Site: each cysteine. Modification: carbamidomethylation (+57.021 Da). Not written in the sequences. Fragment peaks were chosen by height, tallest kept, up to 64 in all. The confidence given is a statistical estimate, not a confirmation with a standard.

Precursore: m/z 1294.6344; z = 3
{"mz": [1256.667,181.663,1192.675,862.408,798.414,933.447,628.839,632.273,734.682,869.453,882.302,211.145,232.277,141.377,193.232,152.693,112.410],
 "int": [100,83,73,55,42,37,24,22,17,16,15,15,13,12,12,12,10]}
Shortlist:
1. ACTDALLDSGTTSIAYETVQTADGALPLLAPM[+15.9949]SEVAGR - 0.60
Precursor neutral mass: 3880.881 Da
Matched peaks: int. LP (211.145), y12 2+ (628.839), b6 (632.273), y16-NH3 2+ (798.414), y8 (862.408), y9-CH4SO (869.453), y9 (933.447), y12-CH4SO (1192.675), y12 (1256.667)

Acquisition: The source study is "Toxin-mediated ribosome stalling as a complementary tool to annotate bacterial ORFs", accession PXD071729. Organism: Mycobacterium tuberculosis H37Rv. Digested with trypsin. The measurements were made on Orbitrap Eclipse.